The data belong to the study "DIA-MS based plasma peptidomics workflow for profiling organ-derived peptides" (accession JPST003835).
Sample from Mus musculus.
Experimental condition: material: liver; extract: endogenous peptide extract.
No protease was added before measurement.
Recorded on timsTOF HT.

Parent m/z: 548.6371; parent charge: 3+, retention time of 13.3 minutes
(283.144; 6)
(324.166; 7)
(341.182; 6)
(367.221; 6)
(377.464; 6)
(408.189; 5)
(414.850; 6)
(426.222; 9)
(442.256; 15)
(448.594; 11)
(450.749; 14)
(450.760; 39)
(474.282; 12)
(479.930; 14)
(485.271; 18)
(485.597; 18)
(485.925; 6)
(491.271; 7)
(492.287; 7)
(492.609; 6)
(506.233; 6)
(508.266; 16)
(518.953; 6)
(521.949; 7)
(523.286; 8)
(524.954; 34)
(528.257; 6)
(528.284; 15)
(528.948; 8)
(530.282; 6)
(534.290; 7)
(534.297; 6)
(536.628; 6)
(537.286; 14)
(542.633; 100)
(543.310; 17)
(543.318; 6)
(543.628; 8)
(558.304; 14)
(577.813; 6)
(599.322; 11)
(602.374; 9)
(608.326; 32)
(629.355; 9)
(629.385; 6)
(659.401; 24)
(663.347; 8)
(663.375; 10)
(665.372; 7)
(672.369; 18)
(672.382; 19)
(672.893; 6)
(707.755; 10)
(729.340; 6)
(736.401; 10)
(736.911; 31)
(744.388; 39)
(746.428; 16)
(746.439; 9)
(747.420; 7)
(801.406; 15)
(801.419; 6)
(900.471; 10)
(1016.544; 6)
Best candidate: ATQKTVDGPSGKLWR (confidence 0.99)
Mods: none | Elemental formula: C72H118N22O22 | Mass error: +6.3 ppm | Share of listed intensity explained: 49% | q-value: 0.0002 | Residues whose order the peaks leave open: T5-V6, L13-R15
Peak labels:
mz,ion
283.144,b3-H2O
450.760,y8++
474.282,y3
491.271,y13+++
508.266,y9++
524.954,y14+++
542.633,p-H2O+++
599.322,y11-H2O++
602.374,y4
608.326,y11++
629.355,b6
659.401,y5
663.375,y12-H2O++
672.369,y12++
736.401,y13++
744.388,b7
746.428,y6
801.406,b8